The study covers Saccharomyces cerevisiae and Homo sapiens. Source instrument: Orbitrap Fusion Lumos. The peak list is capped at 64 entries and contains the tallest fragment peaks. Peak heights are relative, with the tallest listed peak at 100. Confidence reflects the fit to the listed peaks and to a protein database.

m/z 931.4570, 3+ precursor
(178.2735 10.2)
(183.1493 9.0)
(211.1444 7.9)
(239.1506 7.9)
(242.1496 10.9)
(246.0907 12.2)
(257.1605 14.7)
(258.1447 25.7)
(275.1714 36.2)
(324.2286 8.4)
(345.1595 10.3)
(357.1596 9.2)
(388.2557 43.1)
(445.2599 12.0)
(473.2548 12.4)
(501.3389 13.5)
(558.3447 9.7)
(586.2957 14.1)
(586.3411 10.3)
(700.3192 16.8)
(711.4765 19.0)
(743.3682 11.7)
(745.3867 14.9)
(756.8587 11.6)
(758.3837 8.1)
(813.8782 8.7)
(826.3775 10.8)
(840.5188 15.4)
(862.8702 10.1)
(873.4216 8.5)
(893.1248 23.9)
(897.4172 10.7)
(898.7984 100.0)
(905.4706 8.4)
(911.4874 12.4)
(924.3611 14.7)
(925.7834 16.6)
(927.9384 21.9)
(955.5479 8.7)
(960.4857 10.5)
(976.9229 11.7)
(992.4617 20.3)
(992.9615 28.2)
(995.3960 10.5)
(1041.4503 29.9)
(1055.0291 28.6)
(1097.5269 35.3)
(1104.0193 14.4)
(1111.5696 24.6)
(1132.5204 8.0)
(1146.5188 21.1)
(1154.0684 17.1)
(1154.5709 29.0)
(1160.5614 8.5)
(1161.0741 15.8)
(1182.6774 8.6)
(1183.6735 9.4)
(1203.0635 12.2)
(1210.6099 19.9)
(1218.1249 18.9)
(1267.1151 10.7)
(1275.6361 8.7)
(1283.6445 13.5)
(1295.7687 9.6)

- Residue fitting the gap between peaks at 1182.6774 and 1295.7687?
  Subtraction gives 113.0913, which matches the residue mass of leucine or isoleucine (L/I) (113.0841).

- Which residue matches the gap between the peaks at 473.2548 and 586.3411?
  The spacing comes out at 113.0863. That corresponds to leucine or isoleucine (L/I), residue mass 113.0841.

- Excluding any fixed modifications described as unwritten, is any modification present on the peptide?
  Yes. The peptide carries the following: phosphorylation on S13.

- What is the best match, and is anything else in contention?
  KMNVLGDDDREGS(ph)INLDEPLIIQK
Certainty: very high
Alternatives: none in contention

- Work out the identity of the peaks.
  183.1493	int. PL-CO
211.1444	int. PL
242.1496	int. IQ
246.0907	int. MN
257.1605	y2-H2O
258.1447	y2-NH3
275.1714	y2
324.2286	int. PLI
345.1595	int. MNV
357.1596	b3-NH3
388.2557	y3
445.2599	a4
473.2548	b4
501.3389	y4
558.3447	a5
586.3411	b5
700.3192	b13-H3PO4 2+
711.4765	y6
756.8587	b14-H3PO4 2+
758.3837	b7
813.8782	b15-H3PO4 2+
840.5188	y7
862.8702	b15 2+
873.4216	b8
898.7984	p-H3PO4 3+
911.4874	y16-H3PO4 2+
925.7834	p-NH3 3+
927.9384	b17-H3PO4 2+
955.5479	y8
960.4857	y16 2+
976.9229	b17 2+
992.4617	b18-H3PO4 2+
992.9615	b18-H3PO4 2+ isotope
1041.4503	b18 2+
1055.0291	y19-H3PO4 2+
1097.5269	b20-H3PO4 2+
1104.0193	y19 2+
1111.5696	y20-H3PO4 2+
1146.5188	b20 2+
1154.0684	b21-H3PO4 2+
1154.5709	b21-H3PO4 2+ isotope
1160.5614	y20 2+
1161.0741	y20 2+ isotope
1182.6774	y10
1183.6735	y10 isotope
1203.0635	b21 2+
1210.6099	b22-H3PO4 2+
1218.1249	y22-H3PO4 2+
1267.1151	y22 2+
1283.6445	y23-H3PO4 2+
1295.7687	y11

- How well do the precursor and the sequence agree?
  The calculated m/z comes out at 931.4561, for an error of +1.0 ppm.

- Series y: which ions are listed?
  y2, y3, y4, y6, y7, y8, y10, y11, y16, y19, y20 and y22.

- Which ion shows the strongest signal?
  m/z 898.7984 is identified as p-H3PO4 3+, representing the whole peptide after loss of phosphoric acid.

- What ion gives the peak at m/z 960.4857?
  The peak at m/z 960.4857 is y16 2+: the last 16 residues (DREGSINLDEPLIIQK), charge 2+.